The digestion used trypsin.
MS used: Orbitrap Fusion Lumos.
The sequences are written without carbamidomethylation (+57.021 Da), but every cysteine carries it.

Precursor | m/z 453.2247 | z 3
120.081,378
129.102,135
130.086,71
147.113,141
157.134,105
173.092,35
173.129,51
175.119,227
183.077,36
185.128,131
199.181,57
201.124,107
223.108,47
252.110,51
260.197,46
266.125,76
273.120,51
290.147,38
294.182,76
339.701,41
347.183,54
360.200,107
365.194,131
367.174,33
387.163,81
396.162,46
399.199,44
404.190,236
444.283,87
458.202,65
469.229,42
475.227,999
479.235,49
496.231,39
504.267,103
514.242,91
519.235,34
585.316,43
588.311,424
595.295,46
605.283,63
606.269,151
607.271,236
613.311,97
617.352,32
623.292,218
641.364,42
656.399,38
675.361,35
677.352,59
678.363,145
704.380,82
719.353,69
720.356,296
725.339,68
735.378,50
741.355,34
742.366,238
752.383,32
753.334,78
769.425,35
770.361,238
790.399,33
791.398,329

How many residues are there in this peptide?
Residues: 12.

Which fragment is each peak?
175.12 y1 +R | 290.15 y2 +D | 404.19 y3 +N | 475.23 y4 +A | 588.31 y5 +L | 735.38 y6 +F | 365.19 b3 +NLH | 479.24 b4 +N | 623.29 b6 +SG | 770.36 b7 +F | 273.12 y2-NH3 | 387.16 y3-NH3 | 458.20 y4-NH3 | 613.31 y11-H2O²⁺ | 347.18 b3-H2O | 605.28 b6-H2O | 606.27 b6-NH3 | 753.33 b7-NH3 | 469.23 b9-NH3²⁺ | 595.30 a6 | 742.37 a7 | 157.13 internal LA-CO | 185.13 internal LA | 252.11 internal HN | 396.16 internal HNSG | 120.08 imm(F)

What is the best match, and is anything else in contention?
NLHNSGFLANDR (prob. 0.99)

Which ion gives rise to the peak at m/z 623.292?
The signal at m/z 623.292 is annotated b6: the first 6 residues (NLHNSG), charge 1+.

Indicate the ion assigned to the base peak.
m/z 475.227, ion y4, the last 4 residues (ANDR), charge 1+.

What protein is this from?
Moesin/ezrin/radixin homolog 1 (g.29890, A0A1B6EHS6, Cuerna arida), residues 142 to 153 (other genes whose proteins hold it: 1).

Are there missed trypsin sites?
Count: 0.